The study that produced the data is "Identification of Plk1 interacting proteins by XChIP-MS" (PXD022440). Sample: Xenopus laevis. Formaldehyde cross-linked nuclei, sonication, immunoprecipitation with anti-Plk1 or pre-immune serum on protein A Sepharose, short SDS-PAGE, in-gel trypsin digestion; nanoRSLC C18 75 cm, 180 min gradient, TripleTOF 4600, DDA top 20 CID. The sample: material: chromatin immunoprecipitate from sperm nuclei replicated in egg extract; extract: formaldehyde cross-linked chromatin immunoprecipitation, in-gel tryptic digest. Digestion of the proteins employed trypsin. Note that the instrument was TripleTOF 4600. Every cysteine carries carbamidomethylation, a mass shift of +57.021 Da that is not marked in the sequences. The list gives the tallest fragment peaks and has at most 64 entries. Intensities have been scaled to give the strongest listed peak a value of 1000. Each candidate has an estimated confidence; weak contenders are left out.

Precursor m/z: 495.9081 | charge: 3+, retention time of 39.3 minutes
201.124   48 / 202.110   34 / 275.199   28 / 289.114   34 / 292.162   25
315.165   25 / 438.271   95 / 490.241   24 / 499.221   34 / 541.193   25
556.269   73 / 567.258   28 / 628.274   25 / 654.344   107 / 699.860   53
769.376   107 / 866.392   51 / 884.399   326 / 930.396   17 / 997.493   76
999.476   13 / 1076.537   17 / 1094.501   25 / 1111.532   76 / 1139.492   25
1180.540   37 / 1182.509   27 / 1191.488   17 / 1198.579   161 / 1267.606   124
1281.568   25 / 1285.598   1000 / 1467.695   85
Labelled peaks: 438.271 -> y3 | 654.344 -> y5 | 769.376 -> y6 | 884.399 -> y7 | 997.493 -> y8 | 1111.532 -> y9 | 556.269 -> y9^2 | 1198.579 -> y10 | 1285.598 -> y11 | 201.124 -> b2 | 866.392 -> y7-H2O | 490.241 -> y8-H2O^2 | 1094.501 -> y9-NH3 | 1180.540 -> y10-H2O | 289.114 -> internal SSN
Interpretation: SISSNLDDSEYKK
Confidence: 0.99
Alternative assignments: none close
Chemical formula: C62H100N16O26 | Mass error: +2.0 ppm | Cleavages seen: 8 of 12 | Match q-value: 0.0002 | Precursor neutral mass: 1484.702 Da | Order taken from the database: S1-I2, S9-E10, Y11-K13